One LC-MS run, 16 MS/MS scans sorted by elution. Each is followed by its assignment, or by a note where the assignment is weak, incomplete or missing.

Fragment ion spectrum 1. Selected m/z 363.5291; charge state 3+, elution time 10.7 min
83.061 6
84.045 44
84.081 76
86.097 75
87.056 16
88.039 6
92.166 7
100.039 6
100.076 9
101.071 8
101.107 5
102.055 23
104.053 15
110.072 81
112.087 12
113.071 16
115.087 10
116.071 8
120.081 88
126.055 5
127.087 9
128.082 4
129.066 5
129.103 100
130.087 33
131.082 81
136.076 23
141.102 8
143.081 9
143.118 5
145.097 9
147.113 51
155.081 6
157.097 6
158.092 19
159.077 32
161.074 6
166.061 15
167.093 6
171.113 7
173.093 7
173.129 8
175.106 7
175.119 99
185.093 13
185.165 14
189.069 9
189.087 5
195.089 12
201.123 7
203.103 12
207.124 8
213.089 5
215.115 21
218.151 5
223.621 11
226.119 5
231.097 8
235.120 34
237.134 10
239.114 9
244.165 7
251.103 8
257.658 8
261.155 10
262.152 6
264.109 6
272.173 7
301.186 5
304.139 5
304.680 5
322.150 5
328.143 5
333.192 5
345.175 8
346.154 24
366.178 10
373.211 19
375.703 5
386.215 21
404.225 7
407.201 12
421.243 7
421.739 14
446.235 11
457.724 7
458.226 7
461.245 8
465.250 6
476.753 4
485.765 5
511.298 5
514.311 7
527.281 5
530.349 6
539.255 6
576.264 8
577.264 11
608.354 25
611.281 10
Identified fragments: {"y1": 147.11, "y2": 261.16, "y2 2+": 131.08, "y4": 511.30, "y5": 608.35, "y5 2+": 304.68, "y6 2+": 373.21, "y7 2+": 421.74, "y8 2+": 465.25, "b2": 159.08, "b6": 577.26, "y1-H2O": 129.10, "y1-NH3": 130.09, "int. SPH-H2O": 304.14, "int. SPH": 322.15, "Imm-K-NH3": 84.08, "Imm-L/I": 86.10, "Imm-N": 87.06, "Imm-K": 101.11, "Imm-H": 110.07}
Sequences that fit:
1. SASPHPHLNK as its M+1 isotope [very high, 99%]

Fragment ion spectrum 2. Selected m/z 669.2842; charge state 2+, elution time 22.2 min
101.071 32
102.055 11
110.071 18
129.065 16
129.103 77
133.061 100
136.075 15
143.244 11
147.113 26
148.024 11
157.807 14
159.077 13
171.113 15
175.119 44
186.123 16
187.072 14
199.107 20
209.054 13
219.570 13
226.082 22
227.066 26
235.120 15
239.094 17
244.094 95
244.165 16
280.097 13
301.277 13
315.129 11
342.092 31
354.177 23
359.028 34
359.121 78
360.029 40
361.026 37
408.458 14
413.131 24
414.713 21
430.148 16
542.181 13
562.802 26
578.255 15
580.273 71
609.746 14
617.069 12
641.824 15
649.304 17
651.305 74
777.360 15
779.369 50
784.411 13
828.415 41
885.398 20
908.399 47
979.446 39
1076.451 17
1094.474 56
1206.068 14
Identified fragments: {"y1": 175.12, "y4": 580.27, "y5": 651.31, "y6": 779.37, "y7": 908.40, "y8": 979.45, "y9": 1094.47, "b2": 244.09, "b3": 359.12, "y9-H2O": 1076.45, "b2-H2O": 226.08, "b2-NH3": 227.07, "b3-NH3": 342.09, "b4-NH3": 413.13, "b5-NH3": 542.18, "int. DA-CO": 159.08, "int. DA": 187.07, "int. QDA": 315.13, "Imm-Q": 101.07, "Imm-E": 102.06, "Imm-Y": 136.08}
Sequences that fit:
1. DQDAEQAP[+15.9949]EYR [low, 60%]
2. anything else [low, 40%]

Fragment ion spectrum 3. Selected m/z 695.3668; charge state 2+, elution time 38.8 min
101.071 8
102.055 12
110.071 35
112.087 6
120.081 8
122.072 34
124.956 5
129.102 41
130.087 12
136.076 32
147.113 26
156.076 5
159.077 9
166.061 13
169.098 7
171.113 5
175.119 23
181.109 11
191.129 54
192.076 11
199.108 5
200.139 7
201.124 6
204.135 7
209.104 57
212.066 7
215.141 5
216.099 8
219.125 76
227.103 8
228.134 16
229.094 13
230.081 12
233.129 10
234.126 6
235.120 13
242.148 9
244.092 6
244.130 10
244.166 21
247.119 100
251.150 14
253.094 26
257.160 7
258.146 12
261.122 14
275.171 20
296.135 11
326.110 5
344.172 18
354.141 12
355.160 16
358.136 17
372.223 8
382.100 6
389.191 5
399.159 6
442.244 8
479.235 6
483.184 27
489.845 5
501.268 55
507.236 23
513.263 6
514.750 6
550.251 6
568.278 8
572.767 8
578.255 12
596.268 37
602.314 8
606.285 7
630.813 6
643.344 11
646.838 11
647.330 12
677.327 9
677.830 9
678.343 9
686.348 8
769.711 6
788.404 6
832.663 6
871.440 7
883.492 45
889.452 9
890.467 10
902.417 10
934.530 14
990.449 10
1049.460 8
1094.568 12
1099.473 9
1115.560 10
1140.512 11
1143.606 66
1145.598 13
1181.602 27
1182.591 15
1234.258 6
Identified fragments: {"y1": 175.12, "b3": 244.13, "b5": 501.27, "b6": 602.31, "b7": 788.40, "b8": 889.45, "b8-H2O": 871.44, "precursor-H2O 2+": 686.35, "Imm-R-NH3": 112.09}
Sequences that fit:
1. TAARTTWTPASAR [low, 50%]
2. anything else [low, 50%]

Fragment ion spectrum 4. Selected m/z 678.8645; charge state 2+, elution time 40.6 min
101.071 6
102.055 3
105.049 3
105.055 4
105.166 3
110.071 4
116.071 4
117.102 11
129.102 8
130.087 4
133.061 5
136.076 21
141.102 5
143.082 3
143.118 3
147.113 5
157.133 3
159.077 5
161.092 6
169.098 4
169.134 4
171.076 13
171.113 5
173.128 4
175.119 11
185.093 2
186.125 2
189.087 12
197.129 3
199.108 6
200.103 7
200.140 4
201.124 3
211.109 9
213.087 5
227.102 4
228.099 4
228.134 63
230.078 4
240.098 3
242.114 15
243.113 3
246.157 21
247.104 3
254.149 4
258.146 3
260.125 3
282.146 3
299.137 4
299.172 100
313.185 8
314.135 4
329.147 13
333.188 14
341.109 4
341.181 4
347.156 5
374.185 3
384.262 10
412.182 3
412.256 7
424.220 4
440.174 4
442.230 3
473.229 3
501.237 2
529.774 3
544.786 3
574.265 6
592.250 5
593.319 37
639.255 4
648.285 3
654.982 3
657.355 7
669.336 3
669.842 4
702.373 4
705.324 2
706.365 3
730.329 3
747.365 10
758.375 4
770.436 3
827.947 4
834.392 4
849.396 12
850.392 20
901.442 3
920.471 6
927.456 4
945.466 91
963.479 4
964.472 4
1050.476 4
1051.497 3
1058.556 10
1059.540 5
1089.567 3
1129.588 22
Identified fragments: {"y1": 175.12, "y3": 333.19, "y7": 747.37, "y7 2+": 374.19, "y9": 945.47, "y10": 1058.56, "y10 2+": 529.77, "y11": 1129.59, "b2": 228.13, "b3": 299.17, "b4": 412.26, "y9-H2O": 927.46, "b2-NH3": 211.11, "b3-NH3": 282.15, "a2": 200.14, "a4": 384.26, "int. GT": 159.08, "int. PT-CO": 171.11, "int. PT": 199.11, "int. QA": 200.10, "int. QAL": 313.19, "Imm-Q": 101.07}
Sequences that fit:
1. VQALPTPTTN[+0.9840]GTR [high, 95%]

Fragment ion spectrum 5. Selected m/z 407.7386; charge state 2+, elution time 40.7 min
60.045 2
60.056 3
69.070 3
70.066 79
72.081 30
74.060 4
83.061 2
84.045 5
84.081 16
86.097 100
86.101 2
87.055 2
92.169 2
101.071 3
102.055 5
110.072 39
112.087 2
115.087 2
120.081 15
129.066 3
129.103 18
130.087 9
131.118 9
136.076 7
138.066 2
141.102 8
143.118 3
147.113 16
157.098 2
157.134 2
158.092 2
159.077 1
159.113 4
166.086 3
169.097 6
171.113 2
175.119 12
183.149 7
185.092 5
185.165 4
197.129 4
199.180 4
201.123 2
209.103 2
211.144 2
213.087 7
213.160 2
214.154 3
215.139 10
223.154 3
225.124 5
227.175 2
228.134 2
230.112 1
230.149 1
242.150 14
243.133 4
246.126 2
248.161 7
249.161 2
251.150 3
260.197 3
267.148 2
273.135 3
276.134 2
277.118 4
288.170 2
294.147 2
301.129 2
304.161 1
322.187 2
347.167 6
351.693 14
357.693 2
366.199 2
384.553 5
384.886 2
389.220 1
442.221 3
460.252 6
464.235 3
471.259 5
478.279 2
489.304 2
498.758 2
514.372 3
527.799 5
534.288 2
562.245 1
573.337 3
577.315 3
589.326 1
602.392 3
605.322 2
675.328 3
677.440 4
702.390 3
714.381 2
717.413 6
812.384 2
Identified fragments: {"y1": 147.11, "y2": 260.20, "y5": 489.30, "y6": 602.39, "y7": 717.41, "b2": 213.09, "y1-H2O": 129.10, "y1-NH3": 130.09, "a2": 185.09, "int. SAA": 230.11, "Imm-S": 60.05, "Imm-P": 70.07, "Imm-K-NH3": 84.08, "Imm-L/I": 86.10}
Sequences that fit:
1. PDLSAALK [low, 60%]
2. anything else [low, 40%]

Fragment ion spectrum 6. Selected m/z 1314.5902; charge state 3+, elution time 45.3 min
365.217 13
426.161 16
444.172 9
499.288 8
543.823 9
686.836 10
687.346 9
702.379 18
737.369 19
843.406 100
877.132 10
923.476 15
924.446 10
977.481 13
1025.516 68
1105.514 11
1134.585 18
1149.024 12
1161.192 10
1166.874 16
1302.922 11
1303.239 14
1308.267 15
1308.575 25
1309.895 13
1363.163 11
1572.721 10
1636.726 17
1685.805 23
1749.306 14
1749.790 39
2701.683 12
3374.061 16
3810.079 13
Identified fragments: {"y7": 702.38, "y14 2+": 686.84, "y15 2+": 737.37, "y17": 1685.81, "y17 2+": 843.41, "y21 2+": 1025.52, "y22 2+": 1105.51, "y23 2+": 1149.02, "y31 2+": 1572.72, "y33 2+": 1636.73, "y35 2+": 1749.79, "b4": 444.17, "b4-H2O": 426.16, "precursor-H2O 3+": 1308.58, "int. PPGI": 365.22}
Sequences that fit:
1. QGEEPEGATESTGN[+0.9840]QESC[+57.0215]PPGIPDTGSASRPDTPGTAQK [low, 55%]
2. QGEEPEGATESTGNQ[+0.9840]ESC[+57.0215]PPGIPDTGSASRPDTPGTAQK [very low, 25%]
3. anything else [very low, 20%]
Same sequence; the site is what is uncertain.

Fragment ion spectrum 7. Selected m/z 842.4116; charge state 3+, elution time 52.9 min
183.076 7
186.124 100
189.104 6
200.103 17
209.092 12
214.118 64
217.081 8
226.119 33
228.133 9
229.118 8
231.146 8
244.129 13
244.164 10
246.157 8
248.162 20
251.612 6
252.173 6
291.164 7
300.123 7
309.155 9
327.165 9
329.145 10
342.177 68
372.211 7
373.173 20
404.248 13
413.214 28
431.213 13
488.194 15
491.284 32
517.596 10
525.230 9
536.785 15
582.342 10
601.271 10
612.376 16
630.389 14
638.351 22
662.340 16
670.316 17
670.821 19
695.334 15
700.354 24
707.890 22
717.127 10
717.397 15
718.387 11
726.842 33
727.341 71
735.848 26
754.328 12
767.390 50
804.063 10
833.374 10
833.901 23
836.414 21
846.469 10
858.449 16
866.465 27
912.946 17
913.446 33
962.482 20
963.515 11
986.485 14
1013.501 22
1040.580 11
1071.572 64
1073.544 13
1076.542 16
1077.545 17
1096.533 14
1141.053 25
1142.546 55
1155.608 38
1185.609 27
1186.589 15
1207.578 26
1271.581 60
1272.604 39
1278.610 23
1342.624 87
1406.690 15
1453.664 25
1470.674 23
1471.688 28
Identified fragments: {"y2": 248.16, "y6": 630.39, "y8": 846.47, "y10": 1071.57, "y11": 1185.61, "y13 2+": 718.39, "y17 2+": 912.95, "y18 2+": 962.48, "y20 2+": 1076.54, "y21 2+": 1141.05, "b2": 244.13, "b3": 373.17, "b4": 488.19, "b5": 601.27, "b6": 700.35, "b12 2+": 670.32, "b13": 1453.66, "b13 2+": 727.34, "y6-H2O": 612.38, "b2-H2O": 226.12, "precursor-NH3 3+": 836.41, "b12 2+ M+1": 670.82, "y17 2+ M+1": 913.45}
Sequences that fit:
1. DKEDLVC[+57.0215]SAALHNPQESPATLTK as its M+1 isotope [high, 90%]

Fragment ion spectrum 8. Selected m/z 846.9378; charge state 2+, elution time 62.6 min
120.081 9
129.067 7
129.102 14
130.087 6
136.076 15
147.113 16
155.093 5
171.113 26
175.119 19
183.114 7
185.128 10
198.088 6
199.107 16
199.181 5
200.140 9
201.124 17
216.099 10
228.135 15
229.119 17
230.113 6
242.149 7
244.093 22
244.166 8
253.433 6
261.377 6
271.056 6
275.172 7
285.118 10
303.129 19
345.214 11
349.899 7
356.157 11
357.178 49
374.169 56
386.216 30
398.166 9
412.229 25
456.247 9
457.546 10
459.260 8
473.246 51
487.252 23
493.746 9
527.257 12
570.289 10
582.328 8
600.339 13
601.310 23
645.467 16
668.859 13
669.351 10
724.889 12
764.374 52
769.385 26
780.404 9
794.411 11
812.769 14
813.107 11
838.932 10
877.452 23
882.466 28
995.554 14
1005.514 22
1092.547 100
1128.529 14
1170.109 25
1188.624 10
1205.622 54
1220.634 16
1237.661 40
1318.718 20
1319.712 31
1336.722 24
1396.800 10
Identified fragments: {"y1": 175.12, "y3": 386.22, "y4": 473.25, "y5": 601.31, "y6": 764.37, "y7": 877.45, "y8": 1005.51, "y9": 1092.55, "y10": 1205.62, "y11": 1318.72, "b3": 303.13, "b4": 374.17, "b5": 487.25, "b6": 600.34, "y14-NH3 2+": 794.41, "b3-H2O": 285.12, "b4-H2O": 356.16, "b6-H2O": 582.33, "b7-H2O": 669.35, "a5": 459.26, "int. LS-H2O": 183.11, "int. AL": 185.13, "int. SQ-H2O": 198.09, "int. LS": 201.12, "int. SQ": 216.10, "int. QL": 242.15, "Imm-Y": 136.08, "y11 M+1": 1319.71}
Sequences that fit:
1. SSQALLSQLYQSPNR as its M+1 isotope [high, 90%]

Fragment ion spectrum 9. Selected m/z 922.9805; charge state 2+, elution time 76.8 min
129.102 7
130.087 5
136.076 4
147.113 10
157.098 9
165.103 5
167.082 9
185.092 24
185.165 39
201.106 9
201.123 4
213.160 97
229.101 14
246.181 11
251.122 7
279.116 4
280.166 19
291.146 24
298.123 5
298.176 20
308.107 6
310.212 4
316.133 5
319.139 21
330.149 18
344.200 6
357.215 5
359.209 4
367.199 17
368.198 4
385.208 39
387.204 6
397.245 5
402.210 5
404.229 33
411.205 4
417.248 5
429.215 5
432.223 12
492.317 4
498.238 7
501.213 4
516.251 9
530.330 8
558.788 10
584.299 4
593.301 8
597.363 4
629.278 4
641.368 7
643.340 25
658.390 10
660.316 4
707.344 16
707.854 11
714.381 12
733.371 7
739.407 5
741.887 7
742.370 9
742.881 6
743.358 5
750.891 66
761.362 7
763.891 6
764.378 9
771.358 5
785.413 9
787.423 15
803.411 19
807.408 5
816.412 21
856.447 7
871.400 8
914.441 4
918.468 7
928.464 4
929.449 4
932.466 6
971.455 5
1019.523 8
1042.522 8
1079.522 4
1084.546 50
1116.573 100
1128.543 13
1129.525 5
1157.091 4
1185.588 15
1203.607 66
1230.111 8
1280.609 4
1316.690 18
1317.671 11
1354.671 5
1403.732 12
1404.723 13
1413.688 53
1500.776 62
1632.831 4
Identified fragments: {"y1": 147.11, "y2": 246.18, "y5": 530.33, "y6": 658.39, "y8": 918.47, "y9": 1019.52, "y10": 1116.57, "y10 2+": 558.79, "y11": 1203.61, "y12": 1316.69, "y13": 1403.73, "y14": 1500.78, "y14 2+": 750.89, "y15 2+": 816.41, "b2": 213.16, "b3": 344.20, "b6": 641.37, "y1-H2O": 129.10, "y1-NH3": 130.09, "y11-H2O": 1185.59, "y11-H2O 2+": 593.30, "y14-H2O 2+": 741.89, "y15-H2O 2+": 807.41, "a2": 185.17, "int. PS-CO": 157.10, "int. PS-H2O": 167.08, "int. PS": 185.09, "int. MP-CO": 201.11, "int. SL": 201.12, "int. MP": 229.10, "int. PSL-H2O": 280.17, "int. MPS-H2O": 298.12, "int. PSL": 298.18, "int. MPS": 316.13, "int. PTM": 330.15, "int. PSLS": 385.21, "int. LMPS": 429.22}
Sequences that fit:
1. VLMPSLSPTMEQGNIVK as its M+1 isotope [moderate, 65%]
2. anything else [very low, 35%]

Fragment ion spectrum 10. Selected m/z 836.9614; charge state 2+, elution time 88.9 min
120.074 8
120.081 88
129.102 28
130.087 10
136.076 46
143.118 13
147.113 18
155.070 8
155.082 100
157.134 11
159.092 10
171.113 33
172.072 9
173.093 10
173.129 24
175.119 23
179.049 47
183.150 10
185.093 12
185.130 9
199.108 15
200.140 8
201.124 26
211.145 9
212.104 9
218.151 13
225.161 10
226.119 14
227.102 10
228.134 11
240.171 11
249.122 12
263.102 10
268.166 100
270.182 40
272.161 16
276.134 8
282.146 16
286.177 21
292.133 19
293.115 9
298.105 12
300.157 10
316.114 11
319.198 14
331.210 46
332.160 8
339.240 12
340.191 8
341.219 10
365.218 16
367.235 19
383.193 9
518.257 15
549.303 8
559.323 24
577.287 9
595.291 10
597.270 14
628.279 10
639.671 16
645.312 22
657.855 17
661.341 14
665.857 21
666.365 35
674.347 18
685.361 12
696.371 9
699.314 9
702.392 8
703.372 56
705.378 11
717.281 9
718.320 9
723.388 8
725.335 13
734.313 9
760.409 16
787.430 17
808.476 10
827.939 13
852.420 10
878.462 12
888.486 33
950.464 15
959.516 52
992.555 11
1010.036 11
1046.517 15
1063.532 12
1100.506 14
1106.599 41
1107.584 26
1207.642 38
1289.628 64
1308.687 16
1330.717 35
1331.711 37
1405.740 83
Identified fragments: {"y1": 175.12, "y3": 331.21, "y5": 559.32, "y6": 674.35, "y7": 787.43, "y8": 888.49, "y9": 959.52, "y10": 1106.60, "y11": 1207.64, "y12": 1308.69, "y13": 1405.74, "y13 2+": 703.37, "b2": 155.08, "b3": 268.17, "b4": 365.22, "b6-H2O": 549.30, "b7-H2O": 696.37, "a3": 240.17, "precursor-H2O 2+": 827.94, "int. PTT-H2O": 282.15, "int. ATL": 286.18, "int. PTT": 300.16, "Imm-F": 120.08}
Sequences that fit:
1. PGLPTTFATLDIDGVR [very high, 99%]

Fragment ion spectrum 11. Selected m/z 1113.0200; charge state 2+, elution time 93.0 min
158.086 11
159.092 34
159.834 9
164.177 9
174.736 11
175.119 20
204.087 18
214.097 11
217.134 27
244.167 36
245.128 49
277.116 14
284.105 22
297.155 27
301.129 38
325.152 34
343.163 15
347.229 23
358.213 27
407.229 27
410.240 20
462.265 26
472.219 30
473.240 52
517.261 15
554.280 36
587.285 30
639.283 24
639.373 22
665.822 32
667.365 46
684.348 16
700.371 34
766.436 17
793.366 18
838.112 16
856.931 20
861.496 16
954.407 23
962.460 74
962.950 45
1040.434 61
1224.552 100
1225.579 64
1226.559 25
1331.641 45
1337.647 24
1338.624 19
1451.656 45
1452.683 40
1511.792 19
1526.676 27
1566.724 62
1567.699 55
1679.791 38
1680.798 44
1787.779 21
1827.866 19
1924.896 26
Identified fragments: {"y1": 175.12, "y4": 462.27, "y7": 793.37, "y9": 1040.43, "y11": 1224.55, "y12": 1337.65, "y13": 1452.68, "y14": 1567.70, "y15": 1680.80, "y16": 1827.87, "y17": 1924.90, "y17 2+": 962.95, "b2": 301.13, "b2-NH3": 284.11, "int. PFI": 358.21, "int. PFID": 473.24, "Imm-W": 159.09}
Sequences that fit:
1. WNPFIDN[+0.9840]IIASC[+57.0215]SEDTSVR [moderate, 75%]
2. WNPFIDNIIASC[+57.0215]SEDTSVR as its M+1 isotope [very low, 15%]
Either deamidation, or the instrument picked a heavier isotope.

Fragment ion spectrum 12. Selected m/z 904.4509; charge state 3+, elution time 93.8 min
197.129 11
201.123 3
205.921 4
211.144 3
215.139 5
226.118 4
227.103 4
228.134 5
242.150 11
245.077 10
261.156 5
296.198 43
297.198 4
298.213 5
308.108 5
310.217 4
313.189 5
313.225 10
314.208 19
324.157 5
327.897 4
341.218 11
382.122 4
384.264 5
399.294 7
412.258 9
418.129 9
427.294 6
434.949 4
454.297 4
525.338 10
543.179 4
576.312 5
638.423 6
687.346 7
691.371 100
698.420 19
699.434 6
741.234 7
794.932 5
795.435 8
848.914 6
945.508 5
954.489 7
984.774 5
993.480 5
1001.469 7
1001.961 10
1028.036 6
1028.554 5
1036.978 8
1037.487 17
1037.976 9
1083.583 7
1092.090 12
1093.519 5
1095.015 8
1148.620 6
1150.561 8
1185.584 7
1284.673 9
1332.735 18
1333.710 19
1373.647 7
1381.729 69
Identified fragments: {"y2": 261.16, "y6": 698.42, "y12": 1332.74, "y17 2+": 1001.47, "y18 2+": 1036.98, "y19 2+": 1093.52, "y21 2+": 1185.58, "b3": 242.15, "b4": 341.22, "b5": 412.26, "b6": 525.34, "b7": 638.42, "a4": 313.23, "y18 2+ M+1": 1037.49}
Sequences that fit:
1. ALGVALLAC[+57.0215]FC[+57.0215]SDPELASHPQVLNK as its M+1 isotope [moderate, 75%]
2. anything else [very low, 25%]

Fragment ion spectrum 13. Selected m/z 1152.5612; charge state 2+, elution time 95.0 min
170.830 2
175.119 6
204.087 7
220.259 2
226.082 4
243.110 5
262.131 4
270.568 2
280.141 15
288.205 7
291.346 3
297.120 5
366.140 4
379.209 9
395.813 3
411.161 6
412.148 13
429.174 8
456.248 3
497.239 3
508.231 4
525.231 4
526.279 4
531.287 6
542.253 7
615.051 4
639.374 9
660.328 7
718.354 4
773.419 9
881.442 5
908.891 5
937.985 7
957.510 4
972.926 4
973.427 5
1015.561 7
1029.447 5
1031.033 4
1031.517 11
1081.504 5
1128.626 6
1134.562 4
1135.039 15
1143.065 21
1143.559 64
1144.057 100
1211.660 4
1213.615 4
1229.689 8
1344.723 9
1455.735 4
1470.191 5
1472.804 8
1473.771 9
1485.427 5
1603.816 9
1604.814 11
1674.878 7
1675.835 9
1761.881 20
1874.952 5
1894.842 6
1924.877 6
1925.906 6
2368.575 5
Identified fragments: {"y1": 175.12, "y2": 288.21, "y4": 531.29, "y5": 660.33, "y6": 773.42, "y8": 1015.56, "y9": 1128.63, "y10": 1229.69, "y11": 1344.72, "y13": 1603.82, "y14": 1674.88, "y15": 1761.88, "y15 2+": 881.44, "y16": 1874.95, "y16 2+": 937.99, "y18 2+": 1031.03, "b2": 243.11, "b4": 429.17, "b5": 542.25, "y10-H2O": 1211.66, "y12-NH3": 1455.74, "b2-NH3": 226.08, "b3-NH3": 297.12, "b4-H2O": 411.16, "b4-NH3": 412.15, "b5-NH3": 525.23, "precursor-H2O 2+": 1143.07, "precursor-NH3 2+": 1143.56, "precursor-NH3 2+ M+1": 1144.06, "y13 M+1": 1604.81}
Sequences that fit:
1. QNADISAMQDTINKLENELR as its M+1 isotope [high, 90%]

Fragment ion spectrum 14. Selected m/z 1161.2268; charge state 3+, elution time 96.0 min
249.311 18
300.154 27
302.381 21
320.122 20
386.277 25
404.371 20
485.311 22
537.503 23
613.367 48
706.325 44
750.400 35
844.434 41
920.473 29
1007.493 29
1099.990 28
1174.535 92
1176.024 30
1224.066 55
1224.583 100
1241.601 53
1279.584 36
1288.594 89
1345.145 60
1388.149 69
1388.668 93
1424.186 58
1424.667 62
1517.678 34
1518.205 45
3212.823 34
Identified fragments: {"y5": 613.37, "y7": 844.43, "y8": 1007.49, "y10": 1241.60, "y21 2+": 1174.54, "y22 2+": 1224.07, "y23 2+": 1288.59, "y24 2+": 1345.15, "y25 2+": 1388.67, "y26 2+": 1424.19, "y28 2+": 1518.21, "b3": 300.15, "b7": 706.33, "y10-NH3": 1224.58, "y23-H2O 2+": 1279.58, "int. DFG": 320.12}
Sequences that fit:
1. IADFGMASLQ[+0.9840]VGDSLLETSC[+57.0215]GSPHYAC[+57.0215]PEVIR [high, 90%]

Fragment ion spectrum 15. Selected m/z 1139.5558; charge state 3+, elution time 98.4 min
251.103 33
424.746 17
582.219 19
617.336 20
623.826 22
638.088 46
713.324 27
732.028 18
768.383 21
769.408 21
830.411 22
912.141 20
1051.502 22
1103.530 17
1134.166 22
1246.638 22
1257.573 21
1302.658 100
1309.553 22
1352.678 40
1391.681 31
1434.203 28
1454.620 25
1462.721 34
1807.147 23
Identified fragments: {"y6": 769.41, "y11": 1246.64, "y11 2+": 623.83, "y26 2+": 1352.68, "y27 2+": 1434.20, "y28 2+": 1462.72, "b2": 251.10, "b6": 713.32}
Sequences that fit:
1. SYIEGYVPSQ[+0.9840]ADVAVFEAVSGPPPADLC[+57.0215]HALR [very low, 15%]
2. SYIEGYVPSQADVAVFEAVSGPPPADLC[+57.0215]HALR as its M+1 isotope [very low, 10%]
3. anything else [moderate, 75%]
Either deamidation, or the instrument picked a heavier isotope.

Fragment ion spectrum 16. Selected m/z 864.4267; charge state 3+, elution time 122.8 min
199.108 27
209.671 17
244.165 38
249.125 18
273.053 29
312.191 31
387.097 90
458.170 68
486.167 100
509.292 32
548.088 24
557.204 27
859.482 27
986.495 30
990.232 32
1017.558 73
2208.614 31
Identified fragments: {"y2": 244.17, "y9": 1017.56, "y9 2+": 509.29, "b2": 273.05, "b3": 387.10, "b4": 486.17, "b5": 557.20, "a4": 458.17, "int. TP": 199.11, "int. TF": 249.13, "int. PIT": 312.19}
Sequences that fit:
1. C[+39.9949]ENVATLDPITFETPESFISLPK [low, 40%]
2. anything else [low, 60%]

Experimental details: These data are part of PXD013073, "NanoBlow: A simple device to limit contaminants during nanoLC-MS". The sample material stems from Mus musculus. Recorded for this sample: material: brain tryptic digest; dose: 100 ng peptide injected. The protease here was trypsin. Spectra were acquired by HCD fragmentation; the instrument was Q Exactive.